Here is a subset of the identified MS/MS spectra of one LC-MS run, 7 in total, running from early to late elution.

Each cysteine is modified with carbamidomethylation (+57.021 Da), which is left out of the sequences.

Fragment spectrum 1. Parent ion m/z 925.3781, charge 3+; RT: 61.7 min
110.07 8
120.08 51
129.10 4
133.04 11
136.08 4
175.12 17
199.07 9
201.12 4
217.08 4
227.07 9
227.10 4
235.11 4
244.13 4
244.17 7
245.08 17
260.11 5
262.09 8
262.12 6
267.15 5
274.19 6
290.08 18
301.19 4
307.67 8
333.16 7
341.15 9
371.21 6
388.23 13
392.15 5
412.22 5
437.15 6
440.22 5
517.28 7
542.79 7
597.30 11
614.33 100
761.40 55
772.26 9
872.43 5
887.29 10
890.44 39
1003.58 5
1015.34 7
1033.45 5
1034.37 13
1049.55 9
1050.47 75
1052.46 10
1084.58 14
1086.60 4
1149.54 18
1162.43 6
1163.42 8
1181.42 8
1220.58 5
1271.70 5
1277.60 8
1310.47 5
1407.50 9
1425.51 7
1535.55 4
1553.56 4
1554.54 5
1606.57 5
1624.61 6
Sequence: EDFFDCTHEEDAGAVCEFPENVR isolated at M+1, probability 99%
PTMs: only the fixed ones
Calculated monoisotopic mass: 2772.1068 Da
Explained intensity: 80%
Fragment assignments: H immonium (110.07); F immonium (120.08); C(cam) immonium (133.04); y1 (175.12); a2 (217.08); b2-18 (227.07); int. PE (227.10); b2 (245.08); int. VC (260.11); int. CT (262.09); y2 (274.19); int. CE (290.08); y5(2+) (307.67); int. PEN (341.15); y3-17 (371.21); y3 (388.23); b3 (392.15); int. CEF (437.15); int. PENV (440.22); y4 (517.28); y5-17 (597.30); y5 (614.33); y6 (761.40); y7-18 (872.43); y7 (890.44); y8-17 (1033.45); b8-18 (1034.37); y8 (1050.47); y9 (1149.54); b9-18 (1163.42); b9 (1181.42); y10 (1220.58); y11 (1277.60); b10 (1310.47); b11-18 (1407.50); b11 (1425.51); b13-18 (1535.55); b13 (1553.56); b14-18 (1606.57); b14 (1624.61)

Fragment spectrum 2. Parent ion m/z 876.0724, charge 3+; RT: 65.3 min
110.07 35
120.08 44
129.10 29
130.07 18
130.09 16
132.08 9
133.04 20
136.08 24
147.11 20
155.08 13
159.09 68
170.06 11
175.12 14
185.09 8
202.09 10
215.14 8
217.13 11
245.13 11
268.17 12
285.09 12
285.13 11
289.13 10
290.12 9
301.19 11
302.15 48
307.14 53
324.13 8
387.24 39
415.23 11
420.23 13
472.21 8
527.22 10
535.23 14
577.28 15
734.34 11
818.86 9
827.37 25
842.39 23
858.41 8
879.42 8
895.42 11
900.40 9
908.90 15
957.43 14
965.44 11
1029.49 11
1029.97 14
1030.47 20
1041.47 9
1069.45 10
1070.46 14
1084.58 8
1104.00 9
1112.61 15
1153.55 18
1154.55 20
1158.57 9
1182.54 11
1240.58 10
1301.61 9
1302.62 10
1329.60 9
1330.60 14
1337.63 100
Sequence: WDFDDRPHIFHGEYIEFLCK isolated at M+2, probability 90%
PTMs: only the fixed ones
Calculated monoisotopic mass: 2623.1954 Da
Explained intensity: 44%
Fragment assignments: H immonium (110.07); F immonium (120.08); y1-18 (129.10); y1-17 (130.09); C(cam) immonium (133.04); Y immonium (136.08); y1 (147.11); W immonium (159.09); y2-18 (289.13); y2-17 (290.12); y2 (307.14); int. HGE (324.13); y3 (420.23); b8(2+) (535.23); b8 (1069.45); b8 13C (1070.46); y18-17(2+) (1153.55); a9 (1154.55); y9 (1158.57); b9 (1182.54); a10 (1301.61); a10 13C (1302.62); b10 (1329.60); b10 13C (1330.60)

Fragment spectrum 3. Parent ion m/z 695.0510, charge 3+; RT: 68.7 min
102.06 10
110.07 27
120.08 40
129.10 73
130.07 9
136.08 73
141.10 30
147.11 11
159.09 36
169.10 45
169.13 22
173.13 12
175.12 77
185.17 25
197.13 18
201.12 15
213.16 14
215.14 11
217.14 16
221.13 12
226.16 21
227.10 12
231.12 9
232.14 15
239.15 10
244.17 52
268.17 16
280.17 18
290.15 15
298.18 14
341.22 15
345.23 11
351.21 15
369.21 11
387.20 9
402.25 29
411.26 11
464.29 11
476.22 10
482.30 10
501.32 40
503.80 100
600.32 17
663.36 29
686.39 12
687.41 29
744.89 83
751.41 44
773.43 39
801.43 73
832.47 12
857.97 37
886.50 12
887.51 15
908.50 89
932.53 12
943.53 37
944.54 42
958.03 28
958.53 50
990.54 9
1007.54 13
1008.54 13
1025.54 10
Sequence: TFLHTPGLASLGLSNNLLGR isolated at M+2, probability 90%
PTMs: none
Calculated monoisotopic mass: 2080.1429 Da
Explained intensity: 29%
Fragment assignments: H immonium (110.07); F immonium (120.08); y1 (175.12); a2 (221.13); y2 (232.14); int. PGL (268.17); int. NLL (341.22); y3 (345.23); int. TPGL (369.21); b5 (600.32); y6 (686.39); y7 (773.43); y8 (886.50); y18-17(2+) (908.50); y9 (943.53); y9 13C (944.54); b10-18 (1007.54); b10-18 13C (1008.54); b10 (1025.54)

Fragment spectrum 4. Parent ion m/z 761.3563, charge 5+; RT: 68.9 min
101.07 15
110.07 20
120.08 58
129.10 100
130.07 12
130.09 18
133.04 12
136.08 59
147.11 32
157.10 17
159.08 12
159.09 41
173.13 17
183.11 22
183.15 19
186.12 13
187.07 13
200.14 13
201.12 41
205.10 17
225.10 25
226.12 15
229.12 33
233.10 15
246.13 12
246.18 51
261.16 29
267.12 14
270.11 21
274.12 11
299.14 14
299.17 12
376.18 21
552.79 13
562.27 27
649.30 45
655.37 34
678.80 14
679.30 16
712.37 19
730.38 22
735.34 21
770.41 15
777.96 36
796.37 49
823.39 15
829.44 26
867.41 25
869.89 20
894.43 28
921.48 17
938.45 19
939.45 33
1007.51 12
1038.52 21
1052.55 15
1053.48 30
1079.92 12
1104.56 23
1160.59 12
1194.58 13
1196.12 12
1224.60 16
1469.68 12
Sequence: LDTSQDGWHSWPIVHHWPQGPSTVDAAFSWDNK isolated at M+1, probability 90%
PTMs: none
Calculated monoisotopic mass: 3800.7397 Da
Explained intensity: 41%
Fragment assignments: Q immonium (101.07); H immonium (110.07); F immonium (120.08); y1-18 (129.10); y1-17 (130.09); y1 (147.11); W immonium (159.09); a2 (201.12); b2 (229.12); y2 (261.16); y3 (376.18); y4 (562.27); y5 (649.30); int. PIVHHW (770.41); y6 (796.37); y7 (867.41); y8 (938.45); y9 (1053.48)

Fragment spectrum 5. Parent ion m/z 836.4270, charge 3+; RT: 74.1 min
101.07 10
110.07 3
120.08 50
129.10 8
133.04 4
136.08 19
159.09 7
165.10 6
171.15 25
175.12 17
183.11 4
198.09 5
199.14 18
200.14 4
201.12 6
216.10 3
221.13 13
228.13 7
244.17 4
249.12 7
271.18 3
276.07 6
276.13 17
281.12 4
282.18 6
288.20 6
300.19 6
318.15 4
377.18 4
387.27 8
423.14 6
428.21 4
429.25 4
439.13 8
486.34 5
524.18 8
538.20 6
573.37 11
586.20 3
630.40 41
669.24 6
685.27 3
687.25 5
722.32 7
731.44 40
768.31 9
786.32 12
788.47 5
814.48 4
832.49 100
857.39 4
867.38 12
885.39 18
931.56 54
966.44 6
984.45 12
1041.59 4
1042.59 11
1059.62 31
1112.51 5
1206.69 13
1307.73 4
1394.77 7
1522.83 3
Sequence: VVTFCDYVQSTFQVTTGSVVLR isolated at M+1, probability 99%
PTMs: only the fixed ones
Calculated monoisotopic mass: 2505.2574 Da
Explained intensity: 89%
Fragment assignments: Q immonium (101.07); F immonium (120.08); C(cam) immonium (133.04); Y immonium (136.08); a2 (171.15); y1 (175.12); int. VT-18 (183.11); int. QS-18 (198.09); b2 (199.14); int. VQ-28 (200.14); int. VT (201.12); int. QS (216.10); int. TF-28 (221.13); int. VQ (228.13); int. TF (249.12); y2-17 (271.18); int. CD (276.07); int. FQ (276.13); b3-18 (282.18); y2 (288.20); b3 (300.19); int. TFQ (377.18); y3 (387.27); int. FCD (423.14); b4-18 (429.25); int. CDY (439.13); y4 (486.34); int. TFCD (524.18); int. CDYV (538.20); y5 (573.37); int. FCDY (586.20); y6 (630.40); b6 (722.32); y7 (731.44); y8-18 (814.48); y8 (832.49); a7 (857.39); b7-18 (867.38); b7 (885.39); y9 (931.56); b8-18 (966.44); b8 (984.45); y10-17 (1042.59); y10 (1059.62); b9 (1112.51); y11 (1206.69); y12 (1307.73); y13 (1394.77); y14 (1522.83)

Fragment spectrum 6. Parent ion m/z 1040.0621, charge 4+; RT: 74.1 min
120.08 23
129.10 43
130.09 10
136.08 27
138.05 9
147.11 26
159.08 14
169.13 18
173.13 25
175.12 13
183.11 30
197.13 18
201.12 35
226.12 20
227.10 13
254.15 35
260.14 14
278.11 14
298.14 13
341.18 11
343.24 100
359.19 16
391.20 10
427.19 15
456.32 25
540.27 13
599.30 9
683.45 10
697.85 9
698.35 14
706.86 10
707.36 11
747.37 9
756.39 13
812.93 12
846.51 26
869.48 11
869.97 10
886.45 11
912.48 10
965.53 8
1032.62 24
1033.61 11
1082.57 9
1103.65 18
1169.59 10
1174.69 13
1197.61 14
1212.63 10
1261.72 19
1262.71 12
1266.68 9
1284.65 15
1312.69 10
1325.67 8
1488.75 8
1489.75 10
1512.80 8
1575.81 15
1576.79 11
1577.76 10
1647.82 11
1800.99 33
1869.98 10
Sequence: ISASPQSLCAVRAVDQSVLLMKPEAELSAASVYNLLPVK isolated at M+2, probability 90%
PTMs: only the fixed ones
Calculated monoisotopic mass: 4154.2119 Da
Explained intensity: 67%
Fragment assignments: y1-18 (129.10); y1-17 (130.09); Y immonium (136.08); y1 (147.11); int. SA (159.08); int. PV-28 (169.13); a2 (173.13); b2-18 (183.11); int. PV (197.13); b2 (201.12); int. PQ (226.12); int. PE (227.10); b3-18 (254.15); int. MK (260.14); int. YN (278.11); int. PEA (298.14); b4-18 (341.18); y3 (343.24); b4 (359.19); int. YNL (391.20); int. PEAE (427.19); y4 (456.32); int. PEAEL (540.27); y6 (683.45); y7 (846.51); b27(3+) (965.53); y9 (1032.62); y10 (1103.65); y11 (1174.69); y12 (1261.72); y17 (1800.99); b18 (1869.98)

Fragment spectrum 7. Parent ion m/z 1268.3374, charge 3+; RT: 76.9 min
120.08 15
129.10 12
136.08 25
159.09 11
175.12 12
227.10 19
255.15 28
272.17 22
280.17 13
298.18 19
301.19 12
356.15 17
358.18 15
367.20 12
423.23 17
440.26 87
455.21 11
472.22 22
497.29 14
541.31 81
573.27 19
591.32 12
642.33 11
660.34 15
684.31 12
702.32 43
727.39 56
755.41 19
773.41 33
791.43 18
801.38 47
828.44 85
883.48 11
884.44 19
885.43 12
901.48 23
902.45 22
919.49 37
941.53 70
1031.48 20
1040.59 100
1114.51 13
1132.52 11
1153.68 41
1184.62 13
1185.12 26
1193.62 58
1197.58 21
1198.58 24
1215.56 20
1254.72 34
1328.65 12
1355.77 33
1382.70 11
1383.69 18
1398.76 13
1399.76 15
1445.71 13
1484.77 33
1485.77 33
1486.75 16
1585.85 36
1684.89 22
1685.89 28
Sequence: ATGVFTTLQPLSSIPPYNTEVTETTIVITWTPAPR isolated at M+1, probability 90%
PTMs: none
Calculated monoisotopic mass: 3800.9877 Da
Explained intensity: 66%
Fragment assignments: F immonium (120.08); Y immonium (136.08); W immonium (159.09); y1 (175.12); y2-17 (255.15); y2 (272.17); int. PLS-18 (280.17); int. PLS (298.18); int. PPY (358.18); int. TPAP (367.20); y4-17 (423.23); y4 (440.26); int. PPYN (472.22); y5 (541.31); int. PPYNT (573.27); b7-18 (660.34); int. PPYNTE (702.32); y6 (727.39); b8 (791.43); y7 (828.44); b9-18 (901.48); b9 (919.49); y8 (941.53); y9 (1040.59); y10 (1153.68); y21-18(2+) (1184.62); y21-17(2+) (1185.12); y21(2+) (1193.62); y11 (1254.72); y12 (1355.77); b14-18 (1398.76); b14-17 (1399.76); y14 (1585.85)

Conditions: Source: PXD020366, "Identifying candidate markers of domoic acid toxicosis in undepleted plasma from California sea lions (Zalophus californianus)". Sample organism: Zalophus californianus. Sample conditions: material: plasma, undepleted. The protease used was trypsin. Data were collected on Orbitrap Fusion Lumos.